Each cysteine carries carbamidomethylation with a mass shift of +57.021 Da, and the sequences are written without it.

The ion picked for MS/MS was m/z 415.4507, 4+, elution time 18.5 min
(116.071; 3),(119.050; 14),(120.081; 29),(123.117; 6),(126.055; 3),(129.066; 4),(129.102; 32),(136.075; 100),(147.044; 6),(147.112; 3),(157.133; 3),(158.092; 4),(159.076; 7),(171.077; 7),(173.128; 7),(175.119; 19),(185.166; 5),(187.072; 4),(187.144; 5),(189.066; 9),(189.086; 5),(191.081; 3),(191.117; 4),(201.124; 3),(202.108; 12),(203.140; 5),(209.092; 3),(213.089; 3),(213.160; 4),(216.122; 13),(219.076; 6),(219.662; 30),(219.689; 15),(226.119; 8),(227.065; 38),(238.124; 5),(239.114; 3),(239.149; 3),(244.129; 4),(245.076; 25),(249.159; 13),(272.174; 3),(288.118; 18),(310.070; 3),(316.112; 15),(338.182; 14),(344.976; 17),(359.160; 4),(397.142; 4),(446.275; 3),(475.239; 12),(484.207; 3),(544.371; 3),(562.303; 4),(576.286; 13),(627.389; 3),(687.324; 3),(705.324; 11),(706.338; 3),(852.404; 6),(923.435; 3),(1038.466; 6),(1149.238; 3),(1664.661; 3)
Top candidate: YLTDKDAFETHYR (confident)
Modified residues: none | Molecular formula: C75H107N19O24 | Precursor mass error: +0.0 ppm | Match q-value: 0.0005 | Source protein: Cell division control protein 53 (CDC53, Q12018) | Observed mass: 1657.774 Da | Residues whose order the peaks leave open: Y1-K5
Explained peaks:
* 175.119 = y1
* 338.182 = y2
* 475.239 = y3
* 238.124 = y3^2
* 576.286 = y4
* 705.324 = y5
* 852.404 = y6
* 923.435 = y7
* 1038.466 = y8
* 158.092 = y1-NH3
* 687.324 = y5-H2O
* 249.159 = a2
* 120.081 = Imm-F
* 136.075 = Imm-Y

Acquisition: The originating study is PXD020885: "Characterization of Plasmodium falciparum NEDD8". This one is from Saccharomyces cerevisiae. Sample conditions: strain: BY4741; material: anti-HA immunoprecipitate of cell lysate; genotype: rub1 deletion expressing HA-tagged yeast Rub1; treatment: anti-HA immunoprecipitation; medium: YPD; extract: in-gel tryptic digest. Digest: trypsin. The instrument in this experiment was Q Exactive HF; ions were fragmented by HCD.